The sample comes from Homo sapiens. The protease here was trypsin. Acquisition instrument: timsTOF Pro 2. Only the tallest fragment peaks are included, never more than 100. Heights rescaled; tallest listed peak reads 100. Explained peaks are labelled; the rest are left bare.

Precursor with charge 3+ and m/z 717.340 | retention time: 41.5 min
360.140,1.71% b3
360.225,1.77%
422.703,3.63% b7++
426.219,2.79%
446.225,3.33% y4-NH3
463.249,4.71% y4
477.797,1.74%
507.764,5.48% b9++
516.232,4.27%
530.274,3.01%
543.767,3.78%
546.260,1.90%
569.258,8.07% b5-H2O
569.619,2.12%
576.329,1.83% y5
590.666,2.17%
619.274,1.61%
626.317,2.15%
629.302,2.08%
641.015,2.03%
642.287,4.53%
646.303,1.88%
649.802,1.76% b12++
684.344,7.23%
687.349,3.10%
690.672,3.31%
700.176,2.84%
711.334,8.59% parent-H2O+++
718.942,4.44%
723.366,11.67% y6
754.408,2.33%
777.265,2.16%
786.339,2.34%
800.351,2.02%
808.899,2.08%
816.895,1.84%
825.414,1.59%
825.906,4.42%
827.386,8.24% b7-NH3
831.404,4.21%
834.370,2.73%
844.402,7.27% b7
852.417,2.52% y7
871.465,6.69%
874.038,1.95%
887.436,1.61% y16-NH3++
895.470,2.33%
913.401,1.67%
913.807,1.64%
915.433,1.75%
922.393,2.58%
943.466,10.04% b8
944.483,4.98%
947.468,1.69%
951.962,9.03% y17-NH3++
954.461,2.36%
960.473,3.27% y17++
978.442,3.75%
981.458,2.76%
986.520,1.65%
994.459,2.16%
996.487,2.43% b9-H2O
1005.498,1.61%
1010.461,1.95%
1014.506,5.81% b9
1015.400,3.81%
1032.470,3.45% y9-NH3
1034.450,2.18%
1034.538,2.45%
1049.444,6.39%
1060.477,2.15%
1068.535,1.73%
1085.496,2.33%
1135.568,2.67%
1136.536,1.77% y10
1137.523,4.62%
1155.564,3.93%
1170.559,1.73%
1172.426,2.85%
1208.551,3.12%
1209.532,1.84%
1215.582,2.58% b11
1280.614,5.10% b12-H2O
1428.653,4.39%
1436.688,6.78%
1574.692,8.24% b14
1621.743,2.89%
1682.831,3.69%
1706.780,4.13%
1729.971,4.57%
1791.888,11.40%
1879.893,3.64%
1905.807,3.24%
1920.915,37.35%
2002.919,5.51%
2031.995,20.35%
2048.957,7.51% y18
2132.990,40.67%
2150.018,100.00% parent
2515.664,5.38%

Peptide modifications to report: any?
Yes: dehydration on T12 and oxidation on M14.

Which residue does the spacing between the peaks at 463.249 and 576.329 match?
Taking the difference yields 113.080, in agreement with leucine or isoleucine (L/I), residue mass 113.084.

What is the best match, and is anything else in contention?
TEELNKEVASNT(-h2o)EM(ox)IQTSK (good)

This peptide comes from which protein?
Keratin, type I cytoskeletal 15 (KRT15, P19012), residues 301 to 319.

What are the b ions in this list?
b3, b7, b8, b9, b11, b12 and b14.